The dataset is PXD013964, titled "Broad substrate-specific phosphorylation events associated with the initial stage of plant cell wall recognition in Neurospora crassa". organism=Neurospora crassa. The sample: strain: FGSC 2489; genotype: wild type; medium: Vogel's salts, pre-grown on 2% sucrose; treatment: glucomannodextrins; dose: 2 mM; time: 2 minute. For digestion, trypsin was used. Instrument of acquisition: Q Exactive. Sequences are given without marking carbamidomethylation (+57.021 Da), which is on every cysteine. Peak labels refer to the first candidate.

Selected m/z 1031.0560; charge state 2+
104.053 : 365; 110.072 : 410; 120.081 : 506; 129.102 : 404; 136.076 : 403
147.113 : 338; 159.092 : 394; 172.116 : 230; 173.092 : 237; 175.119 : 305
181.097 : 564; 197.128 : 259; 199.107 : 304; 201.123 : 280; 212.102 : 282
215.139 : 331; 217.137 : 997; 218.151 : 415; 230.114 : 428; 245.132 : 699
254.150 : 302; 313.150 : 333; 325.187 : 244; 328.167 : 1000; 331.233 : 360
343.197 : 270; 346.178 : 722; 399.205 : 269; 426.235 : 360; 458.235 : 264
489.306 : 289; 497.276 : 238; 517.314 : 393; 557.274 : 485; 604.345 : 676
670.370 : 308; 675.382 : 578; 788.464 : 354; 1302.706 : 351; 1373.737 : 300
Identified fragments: 147.11 is y1 +K | 218.15 is y2 +A | 331.23 is y3 +L | 517.31 is y4 +W | 604.35 is y5 +S | 675.38 is y6 +A | 788.46 is y7 +L | 1302.71 is y12 | 1373.74 is y13 +A | 245.13 is b2 +ML | 346.18 is b3 +T | 129.10 is y1-H2O | 201.12 is y2-NH3 | 328.17 is b3-H2O | 399.21 is b4-H2O | 557.27 is b6-H2O | 217.14 is a2 | 173.09 is int(TA) | 197.13 is int(LT-H2O) | 212.10 is int(TAG-H2O) | 215.14 is int(LT) | 230.11 is int(TAG) | 343.20 is int(LTAG) | 104.05 is immonium M | 159.09 is immonium W
Peptide call: MLTAGTLAGSQELLASWLAK
ID confidence: almost certain, 99%
Competing matches: none in contention
Chemical formula: C92H153N23O28S | Monoisotopic mass: 2060.0976 Da | Error: -0.1 ppm | Share of listed intensity explained: 69% | Backbone bonds with an ion: 11 of 19 | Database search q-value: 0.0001 | Species: Neurospora crassa